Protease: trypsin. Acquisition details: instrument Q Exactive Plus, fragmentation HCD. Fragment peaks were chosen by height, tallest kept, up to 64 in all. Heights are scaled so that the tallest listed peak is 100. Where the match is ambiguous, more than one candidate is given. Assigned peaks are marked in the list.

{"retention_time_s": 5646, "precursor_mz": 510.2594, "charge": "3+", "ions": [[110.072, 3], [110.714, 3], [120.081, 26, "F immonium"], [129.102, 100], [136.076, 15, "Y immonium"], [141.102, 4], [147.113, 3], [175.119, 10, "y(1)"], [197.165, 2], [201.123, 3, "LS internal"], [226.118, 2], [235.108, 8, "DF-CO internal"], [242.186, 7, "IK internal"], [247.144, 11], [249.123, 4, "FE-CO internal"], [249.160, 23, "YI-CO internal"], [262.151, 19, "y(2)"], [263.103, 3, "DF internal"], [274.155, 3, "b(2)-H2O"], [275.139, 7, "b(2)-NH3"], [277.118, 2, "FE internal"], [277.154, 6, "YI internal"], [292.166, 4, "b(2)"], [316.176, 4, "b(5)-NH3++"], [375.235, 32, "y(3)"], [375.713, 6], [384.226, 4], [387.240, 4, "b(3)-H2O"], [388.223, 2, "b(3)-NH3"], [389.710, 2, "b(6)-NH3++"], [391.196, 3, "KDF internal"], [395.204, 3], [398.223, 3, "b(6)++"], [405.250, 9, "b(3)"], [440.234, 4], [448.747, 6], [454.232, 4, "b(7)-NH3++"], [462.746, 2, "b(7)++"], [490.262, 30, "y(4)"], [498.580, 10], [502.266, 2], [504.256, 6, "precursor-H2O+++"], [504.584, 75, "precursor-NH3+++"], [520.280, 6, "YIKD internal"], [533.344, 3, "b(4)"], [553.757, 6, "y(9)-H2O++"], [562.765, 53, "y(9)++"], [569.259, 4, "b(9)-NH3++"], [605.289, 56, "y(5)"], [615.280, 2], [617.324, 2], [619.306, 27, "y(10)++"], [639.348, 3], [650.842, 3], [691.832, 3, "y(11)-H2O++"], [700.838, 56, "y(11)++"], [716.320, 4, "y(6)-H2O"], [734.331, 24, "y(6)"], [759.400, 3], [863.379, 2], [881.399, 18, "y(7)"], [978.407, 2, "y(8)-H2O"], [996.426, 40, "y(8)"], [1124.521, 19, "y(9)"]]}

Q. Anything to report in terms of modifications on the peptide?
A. No reportable modification.

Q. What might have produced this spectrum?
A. KYIKDFEDDLSR (secure, 99%)

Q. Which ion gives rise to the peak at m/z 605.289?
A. Assignment for m/z 605.289: y(5), i.e. the last 5 residues (DDLSR), charge 1+.

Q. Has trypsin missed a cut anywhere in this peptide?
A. The missed-cleavage count is 2, with no cut after K1 and K4.